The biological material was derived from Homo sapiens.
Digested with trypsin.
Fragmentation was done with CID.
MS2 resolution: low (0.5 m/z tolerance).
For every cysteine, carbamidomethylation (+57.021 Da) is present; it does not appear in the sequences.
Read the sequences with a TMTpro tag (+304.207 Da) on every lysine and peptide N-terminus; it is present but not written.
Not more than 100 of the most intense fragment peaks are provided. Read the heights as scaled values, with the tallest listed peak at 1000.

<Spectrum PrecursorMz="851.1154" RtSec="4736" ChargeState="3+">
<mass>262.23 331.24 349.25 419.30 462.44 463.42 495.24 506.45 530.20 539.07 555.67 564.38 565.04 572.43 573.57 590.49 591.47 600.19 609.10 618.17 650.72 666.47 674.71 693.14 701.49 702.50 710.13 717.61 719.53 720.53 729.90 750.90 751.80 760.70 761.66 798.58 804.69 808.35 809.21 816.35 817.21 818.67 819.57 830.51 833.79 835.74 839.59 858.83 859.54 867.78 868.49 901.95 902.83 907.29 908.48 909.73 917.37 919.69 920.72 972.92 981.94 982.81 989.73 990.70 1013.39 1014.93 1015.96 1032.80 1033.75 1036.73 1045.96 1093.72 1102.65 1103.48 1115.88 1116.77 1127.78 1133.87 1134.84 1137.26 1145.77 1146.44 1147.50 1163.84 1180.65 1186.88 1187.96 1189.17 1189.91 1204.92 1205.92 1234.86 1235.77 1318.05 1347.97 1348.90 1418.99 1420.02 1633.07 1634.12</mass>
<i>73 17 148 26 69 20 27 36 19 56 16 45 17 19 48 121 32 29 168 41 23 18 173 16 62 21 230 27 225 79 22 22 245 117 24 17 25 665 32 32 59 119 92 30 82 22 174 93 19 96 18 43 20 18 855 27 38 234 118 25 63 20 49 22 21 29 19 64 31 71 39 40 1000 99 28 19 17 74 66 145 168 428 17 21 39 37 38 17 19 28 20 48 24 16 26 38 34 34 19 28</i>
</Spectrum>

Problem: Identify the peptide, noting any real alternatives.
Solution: NSPNSGQSSALATLTVEQLSSR [high, 99%]

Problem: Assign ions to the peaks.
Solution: 262.23 -> y2 +SR; 349.25 -> y3 +S; 462.44 -> y4 +L; 590.49 -> y5 +Q; 719.53 -> y6 +E; 818.67 -> y7 +V; 919.69 -> y8 +T; 1032.80 -> y9 +L; 1133.87 -> y10 +T; 1204.92 -> y11 +A; 419.30 -> b1 +N; 506.45 -> b2 +S; 717.61 -> b4 +PN; 804.69 -> b5 +S; 989.73 -> b7 +GQ; 1163.84 -> b9 +SS; 1234.86 -> b10 +A; 1347.97 -> b11 +L; 674.71 -> b11^2; 1418.99 -> b12 +A; 710.13 -> b12^2; 760.70 -> b13^2 +T; 1633.07 -> b14 +L; 817.21 -> b14^2; 867.78 -> b15^2 +T; 917.37 -> b16^2 +V; 751.80 -> b13-H2O^2; 808.35 -> b14-H2O^2; 858.83 -> b15-H2O^2; 1145.77 -> b20^2 or b9-H2O; 463.42 -> y4+i; 591.47 -> y5+i; 720.53 -> y6+i; 920.72 -> y8+i; 990.70 -> b7+i; 1033.75 -> y9+i; 1134.84 -> y10+i; 1205.92 -> y11+i; 1235.77 -> b10+i; 1420.02 -> b12+i

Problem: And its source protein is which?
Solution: Glucocorticoid-induced transcript 1 protein (GLCCI1, Q86VQ1), residues 479 to 500.

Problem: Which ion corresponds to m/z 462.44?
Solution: Ion y4 is the peak at m/z 462.44: the last 4 residues (LSSR), charge 1+.

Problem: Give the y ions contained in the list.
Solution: y2, y3, y4, y5, y6, y7, y8, y9, y10 and y11.

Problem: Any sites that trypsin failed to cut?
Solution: Zero missed sites.